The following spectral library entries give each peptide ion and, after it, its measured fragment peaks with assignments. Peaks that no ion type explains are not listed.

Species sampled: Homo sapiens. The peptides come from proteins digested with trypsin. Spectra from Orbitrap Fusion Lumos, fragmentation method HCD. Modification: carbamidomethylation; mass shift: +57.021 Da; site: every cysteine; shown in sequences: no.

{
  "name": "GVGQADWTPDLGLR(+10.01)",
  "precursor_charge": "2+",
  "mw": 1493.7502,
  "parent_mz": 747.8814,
  "mz_array": [129.102, 157.097, 159.091, 185.127, 186.087, 186.124, 214.119, 355.232, 413.216, 468.317, 680.399, 781.441, 967.524, 1082.551, 1153.590, 1338.672],
  "intensity_array": [41, 14, 15, 20, 30, 56, 15, 14, 9, 39, 100, 68, 74, 93, 75, 10],
  "ann": ["a2", "b2", "Imm-W", "y1", "int(GQ)", "a3", "b3", "y3", "b5", "y4", "y6", "y7", "y8", "y9", "y10", "y12"]
}
Certainty: high